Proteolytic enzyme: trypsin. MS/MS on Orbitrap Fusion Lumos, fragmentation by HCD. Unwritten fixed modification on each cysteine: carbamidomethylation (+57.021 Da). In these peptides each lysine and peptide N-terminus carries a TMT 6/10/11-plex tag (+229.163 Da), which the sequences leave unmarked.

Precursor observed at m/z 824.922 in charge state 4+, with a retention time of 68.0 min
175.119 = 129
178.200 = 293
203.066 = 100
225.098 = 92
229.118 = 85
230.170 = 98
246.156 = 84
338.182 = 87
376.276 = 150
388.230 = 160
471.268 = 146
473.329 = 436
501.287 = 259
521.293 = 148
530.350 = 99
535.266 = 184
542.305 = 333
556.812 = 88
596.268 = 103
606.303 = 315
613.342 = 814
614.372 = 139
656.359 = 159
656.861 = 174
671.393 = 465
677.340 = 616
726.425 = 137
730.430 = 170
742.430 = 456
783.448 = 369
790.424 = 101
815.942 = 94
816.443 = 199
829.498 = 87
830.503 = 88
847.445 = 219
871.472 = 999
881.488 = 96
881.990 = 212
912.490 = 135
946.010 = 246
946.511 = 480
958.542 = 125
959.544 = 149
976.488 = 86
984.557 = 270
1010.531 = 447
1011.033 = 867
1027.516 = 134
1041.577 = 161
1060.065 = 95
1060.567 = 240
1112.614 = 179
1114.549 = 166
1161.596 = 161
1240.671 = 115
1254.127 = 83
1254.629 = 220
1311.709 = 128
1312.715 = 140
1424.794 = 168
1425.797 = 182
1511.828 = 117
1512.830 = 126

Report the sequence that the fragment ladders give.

Precursor m/z = 824.922, charge = 4+, neutral mass = 3295.659 Da.

y series, reading in from the C-terminus, initial value water plus a proton (19.018):
y1 175.119: +156.101 = R
y2 246.156: +71.037 = A
y4 388.230: +142.074 = perhaps A + A
y5 535.266: +147.036 = M(+15.99)
y6 606.303: +71.037 = A
y7 677.340: +71.037 = A
y8 790.424: +113.084 = L/I
y9 847.445: +57.021 = G
y10 976.488: +129.043 = E
How far from the last y ion to MH+? 2320.18 = unidentified residues

Take a proton (1.007) as the start and read the b series from the N-terminus:
b 501.287: +500.280 = a gap, perhaps D + R, after taking off the terminal +229.16
b 614.372: +113.085 = L/I
b 671.393: +57.021 = G
b 742.430: +71.037 = A
b 871.472: +129.042 = E
b 984.557: +113.085 = L/I
b 1041.577: +57.020 = G
b 1112.614: +71.037 = A
b 1240.671: +128.057 = Q
b 1311.709: +71.038 = A
b 1424.794: +113.085 = L/I
b 1511.828: +87.034 = S

Between the cleavages of b 1511.828 and y 976.488, by the precursor mass: 809.36 = unidentified residues

So far the sequence reads {500.280}LGAELGAQALS{809.36}EGLAAM[+15.9949]{142.074}AR, with masses in place of the unread parts. Any L could be I.

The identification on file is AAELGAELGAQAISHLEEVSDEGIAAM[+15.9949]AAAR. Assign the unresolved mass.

500.280 = [+229.1629]-AAE (calculated 500.280)
809.36 = HLEEVSD (calculated 809.356)
142.074 = AA (calculated 142.074)
Peptide mass: 3295.656 Da (calculated).

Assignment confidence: secure
Annotated peaks: 175.119 is y1+, 246.156 is y2+, 388.230 is y4+, 535.266 is y5+, 606.303 is y6+, 677.340 is y7+, 790.424 is y8+, 847.445 is y9+, 976.488 is y10+, 501.287 is b3+, 614.372 is b4+, 671.393 is b5+, 742.430 is b6+, 871.472 is b7+, 984.557 is b8+, 1041.577 is b9+, 1112.614 is b10+, 1240.671 is b11+, 1311.709 is b12+, 1424.794 is b13+, 1511.828 is b14+, 881.488 is b16++, 946.010 is b17++, 1010.531 is b18++, 1060.065 is b19++, 1254.127 is b23++, 471.268 is y5-CH4SO+, 542.305 is y6-CH4SO+, 613.342 is y7-CH4SO+, 726.425 is y8-CH4SO+, 783.448 is y9-CH4SO+, 912.490 is y10-CH4SO+, 1027.516 is y11-CH4SO+, 1114.549 is y12-CH4SO+, 815.942 is b15-H2O++, 203.066 is int(SD), 225.098 is int(SH), 229.118 is int(EV), 338.182 is int(ISH), 230.170 is whole tag, 946.511 is b17++ M+1, 1011.033 is b18++ M+1, 1254.629 is b23++ M+1, 1312.715 is b12+ M+1, 1425.797 is b13+ M+1, 1512.830 is b14+ M+1